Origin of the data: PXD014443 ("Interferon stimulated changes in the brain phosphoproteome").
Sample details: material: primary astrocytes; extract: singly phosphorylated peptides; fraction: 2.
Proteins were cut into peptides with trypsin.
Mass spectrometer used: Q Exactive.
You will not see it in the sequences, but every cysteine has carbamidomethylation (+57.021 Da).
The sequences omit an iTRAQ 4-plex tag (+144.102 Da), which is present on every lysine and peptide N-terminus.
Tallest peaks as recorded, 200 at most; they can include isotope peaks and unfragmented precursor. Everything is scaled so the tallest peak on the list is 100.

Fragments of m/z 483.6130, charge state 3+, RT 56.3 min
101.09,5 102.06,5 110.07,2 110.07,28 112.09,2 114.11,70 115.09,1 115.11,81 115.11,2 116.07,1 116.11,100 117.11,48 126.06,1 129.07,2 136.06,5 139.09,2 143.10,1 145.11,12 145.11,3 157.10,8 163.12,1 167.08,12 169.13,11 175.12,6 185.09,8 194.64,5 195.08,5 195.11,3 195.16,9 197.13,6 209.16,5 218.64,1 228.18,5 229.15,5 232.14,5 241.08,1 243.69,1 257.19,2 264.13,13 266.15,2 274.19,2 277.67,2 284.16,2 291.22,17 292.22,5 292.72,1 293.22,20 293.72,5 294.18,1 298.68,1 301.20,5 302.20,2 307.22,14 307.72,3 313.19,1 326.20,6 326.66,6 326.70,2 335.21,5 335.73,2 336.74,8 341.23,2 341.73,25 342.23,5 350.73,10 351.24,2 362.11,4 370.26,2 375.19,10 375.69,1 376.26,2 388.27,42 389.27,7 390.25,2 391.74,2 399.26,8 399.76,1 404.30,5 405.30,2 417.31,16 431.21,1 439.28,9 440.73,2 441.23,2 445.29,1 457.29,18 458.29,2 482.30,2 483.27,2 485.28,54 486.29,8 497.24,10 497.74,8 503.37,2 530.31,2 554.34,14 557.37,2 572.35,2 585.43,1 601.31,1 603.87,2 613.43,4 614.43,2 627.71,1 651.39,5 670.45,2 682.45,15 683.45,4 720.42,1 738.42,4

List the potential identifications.
KPVSPPS[Phospho]PK
Posterior probability: 99%

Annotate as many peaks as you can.
291.22 = y1 +K, 388.27 = y2 +P, 194.64 = y2²⁺, 326.66 = y4²⁺ +PS[Phospho], 375.19 = y5²⁺ +P, 417.31 = b1 +K, 209.16 = b1²⁺, 613.43 = b3 +PV, 307.22 = b3²⁺, 350.73 = b4²⁺ +S, 399.26 = b5²⁺ +P, 274.19 = y1-NH3, 370.26 = y2-H2O, 457.29 = y3-H3PO4, 229.15 = y3-H3PO4²⁺, 554.34 = y4-H3PO4, 277.67 = y4-H3PO4²⁺, 651.39 = y5-H3PO4, 326.20 = y5-H3PO4²⁺, 738.42 = y6-H3PO4, 682.45 = b4-H2O, 341.73 = b4-H2O²⁺, 390.25 = b5-H2O²⁺, 439.28 = b6-NH3²⁺, 585.43 = a3, 157.10 = internal SP-CO, 167.08 = internal SP-H2O, 169.13 = internal PV-CO, 185.09 = internal SP, 195.11 = internal PP, 197.13 = internal PV, 266.15 = internal PVS-H2O, 284.16 = internal PVS, 362.11 = internal PPS[Phospho], 145.11 = whole tag, 114.11 = reporter ion, 115.11 = reporter ion, 115.11 = reporter ion, 116.11 = reporter ion, 117.11 = reporter ion, 292.22 = y1 isotope, 307.72 = b3²⁺ isotope, 326.70 = y5-H3PO4²⁺ isotope, 342.23 = b4-H2O²⁺ isotope, 351.24 = b4²⁺ isotope, 375.69 = y5²⁺ isotope, 389.27 = y2 isotope, 399.76 = b5²⁺ isotope, 458.29 = y3-H3PO4 isotope, 614.43 = b3 isotope, 683.45 = b4-H2O isotope

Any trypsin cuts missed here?
Missed cleavages: none.

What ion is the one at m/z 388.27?
m/z: 388.27 | Ion: y2 | Description: the last 2 residues (PK), charge 1+

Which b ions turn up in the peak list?
b1, b3, b4 and b5.

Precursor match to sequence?
The expected m/z is 483.6128, making the error +0.4 ppm.